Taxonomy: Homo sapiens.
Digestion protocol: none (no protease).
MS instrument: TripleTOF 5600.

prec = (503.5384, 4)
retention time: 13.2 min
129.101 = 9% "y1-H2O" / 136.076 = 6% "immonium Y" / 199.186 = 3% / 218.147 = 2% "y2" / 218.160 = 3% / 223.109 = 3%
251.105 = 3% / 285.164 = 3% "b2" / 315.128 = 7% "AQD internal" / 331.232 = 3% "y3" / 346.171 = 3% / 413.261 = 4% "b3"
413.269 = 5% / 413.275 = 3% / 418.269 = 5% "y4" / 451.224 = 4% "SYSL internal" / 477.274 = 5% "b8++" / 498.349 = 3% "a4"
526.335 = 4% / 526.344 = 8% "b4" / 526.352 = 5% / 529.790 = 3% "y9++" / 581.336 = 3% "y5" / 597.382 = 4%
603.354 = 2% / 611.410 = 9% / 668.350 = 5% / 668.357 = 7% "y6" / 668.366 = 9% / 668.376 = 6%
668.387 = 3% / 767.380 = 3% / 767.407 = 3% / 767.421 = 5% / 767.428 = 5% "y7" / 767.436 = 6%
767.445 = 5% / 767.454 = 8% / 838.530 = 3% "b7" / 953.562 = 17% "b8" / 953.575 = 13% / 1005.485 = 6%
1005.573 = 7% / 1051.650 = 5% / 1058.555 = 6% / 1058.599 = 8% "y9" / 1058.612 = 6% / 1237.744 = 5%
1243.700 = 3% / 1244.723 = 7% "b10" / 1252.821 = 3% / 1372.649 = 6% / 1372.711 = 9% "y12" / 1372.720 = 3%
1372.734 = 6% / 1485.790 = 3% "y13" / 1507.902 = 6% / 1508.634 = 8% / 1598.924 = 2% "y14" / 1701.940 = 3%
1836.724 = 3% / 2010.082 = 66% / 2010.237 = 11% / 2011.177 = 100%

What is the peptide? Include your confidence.
RQKLIAQDYKVSYSLAK (0.99)

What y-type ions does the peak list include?
y2, y3, y4, y5, y6, y7, y9, y12, y13 and y14.

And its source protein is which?
Golgi apparatus protein 1 (GLG1, Q92896), residues 358 to 374.

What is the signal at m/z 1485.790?
The signal at m/z 1485.790 corresponds to y13, namely the last 13 residues (IAQDYKVSYSLAK), charge 1+.